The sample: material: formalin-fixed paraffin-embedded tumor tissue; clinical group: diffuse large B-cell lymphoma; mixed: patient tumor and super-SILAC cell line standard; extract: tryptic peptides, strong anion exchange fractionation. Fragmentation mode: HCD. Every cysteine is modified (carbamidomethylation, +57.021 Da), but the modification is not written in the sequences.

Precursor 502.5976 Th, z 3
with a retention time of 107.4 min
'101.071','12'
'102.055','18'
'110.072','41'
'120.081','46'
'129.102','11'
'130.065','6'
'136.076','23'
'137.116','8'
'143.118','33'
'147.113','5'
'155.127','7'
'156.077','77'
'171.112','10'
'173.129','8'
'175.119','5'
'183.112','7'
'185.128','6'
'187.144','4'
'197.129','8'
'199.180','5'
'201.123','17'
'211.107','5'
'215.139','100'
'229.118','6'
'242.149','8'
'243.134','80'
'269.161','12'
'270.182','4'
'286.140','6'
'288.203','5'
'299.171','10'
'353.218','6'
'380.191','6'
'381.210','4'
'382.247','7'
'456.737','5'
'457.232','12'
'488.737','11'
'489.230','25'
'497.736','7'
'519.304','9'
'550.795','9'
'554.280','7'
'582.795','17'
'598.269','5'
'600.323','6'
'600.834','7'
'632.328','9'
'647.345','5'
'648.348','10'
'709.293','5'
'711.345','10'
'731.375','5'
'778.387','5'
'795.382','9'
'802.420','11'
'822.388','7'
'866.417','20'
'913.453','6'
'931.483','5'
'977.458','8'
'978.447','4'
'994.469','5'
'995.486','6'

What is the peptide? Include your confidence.
LEVGIQAM[+15.9949]EHLIH - 0.99

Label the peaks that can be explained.
156.077 y1 | 269.161 y2 | 382.247 y3 | 519.304 y4 | 648.348 y5 | 795.382 y6 | 866.417 y7 | 994.469 y8 | 497.736 y8 2+ | 554.280 y9 2+ | 582.795 y10 2+ | 632.328 y11 2+ | 243.134 b2 | 802.420 y7-CH4SO | 977.458 y8-NH3 | 488.737 y8-H2O 2+ | 489.230 y8-NH3 2+ | 550.795 y10-CH4SO 2+ | 381.210 b4-H2O | 215.139 a2 | 143.118 int(GI-CO) | 171.112 int(GI) | 201.123 int(EV-CO) | 211.107 int(EV-H2O) | 229.118 int(EV) | 242.149 int(IQ) | 270.182 int(VGI) | 286.140 int(EVG) | 299.171 int(GIQ) | 380.191 int(EHL) | 101.071 imm Q | 102.055 imm E | 110.072 imm H

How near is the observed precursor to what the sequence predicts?
The m/z calculates to 502.5975, so the error is +0.1 ppm.

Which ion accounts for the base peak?
For m/z 215.139, the assignment is a2: the first 2 residues (LE), charge 1+, minus CO.